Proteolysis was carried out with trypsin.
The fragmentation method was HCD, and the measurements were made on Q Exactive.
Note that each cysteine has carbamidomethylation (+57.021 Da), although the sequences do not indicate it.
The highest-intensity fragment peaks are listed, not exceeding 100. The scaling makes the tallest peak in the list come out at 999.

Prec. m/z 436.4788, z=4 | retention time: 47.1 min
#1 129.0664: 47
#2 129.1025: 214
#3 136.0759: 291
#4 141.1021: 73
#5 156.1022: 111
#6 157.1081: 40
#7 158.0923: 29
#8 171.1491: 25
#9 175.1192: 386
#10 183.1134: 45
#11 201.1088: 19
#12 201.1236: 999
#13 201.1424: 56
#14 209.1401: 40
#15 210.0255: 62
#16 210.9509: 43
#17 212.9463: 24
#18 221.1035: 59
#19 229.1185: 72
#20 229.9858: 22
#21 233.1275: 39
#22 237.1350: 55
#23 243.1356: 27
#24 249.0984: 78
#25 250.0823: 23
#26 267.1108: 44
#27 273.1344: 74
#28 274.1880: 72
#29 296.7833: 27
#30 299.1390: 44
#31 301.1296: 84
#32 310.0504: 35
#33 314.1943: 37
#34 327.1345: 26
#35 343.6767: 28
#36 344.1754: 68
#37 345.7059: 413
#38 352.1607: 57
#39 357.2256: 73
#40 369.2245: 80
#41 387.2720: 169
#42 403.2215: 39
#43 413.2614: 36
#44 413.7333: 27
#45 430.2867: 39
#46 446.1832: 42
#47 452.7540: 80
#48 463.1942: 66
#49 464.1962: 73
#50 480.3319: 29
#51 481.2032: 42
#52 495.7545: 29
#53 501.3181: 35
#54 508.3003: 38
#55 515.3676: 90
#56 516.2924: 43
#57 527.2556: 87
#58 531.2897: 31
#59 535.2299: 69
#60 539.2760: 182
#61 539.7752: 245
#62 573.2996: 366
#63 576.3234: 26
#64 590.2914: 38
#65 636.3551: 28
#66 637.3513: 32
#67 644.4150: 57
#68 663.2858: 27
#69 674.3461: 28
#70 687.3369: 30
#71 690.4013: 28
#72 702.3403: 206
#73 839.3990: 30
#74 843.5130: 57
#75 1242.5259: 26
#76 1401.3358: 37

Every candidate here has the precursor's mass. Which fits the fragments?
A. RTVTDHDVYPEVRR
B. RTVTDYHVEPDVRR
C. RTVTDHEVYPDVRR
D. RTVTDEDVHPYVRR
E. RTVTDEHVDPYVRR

RTVTDEHVDPYVRR, candidate E.

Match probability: 0.99
Fragment assignments: 136.08 is Imm-Y, 157.11 is y1-H2O, 158.09 is y1-NH3, 175.12 is y1, 314.19 is y2-NH3, 345.71 is y5 2+, 352.16 is int HVD, 357.23 is b3, 403.22 is y6 2+, 413.26 is y3-NH3, 430.29 is y3, 452.75 is y7 2+, 481.20 is int DEHV, 516.29 is int PYVR, 527.26 is b9 2+, 573.30 is b5, 576.32 is y4-NH3, 674.35 is a6, 690.40 is y5, 702.34 is b6, 839.40 is b7
Probable second peptide in the scan: HYYAQEKLVR (3+), giving 274.19 is y2, 301.13 is b2, 387.27 is y3, 464.20 is b3, 515.37 is y4, 535.23 is b4, 663.29 is b5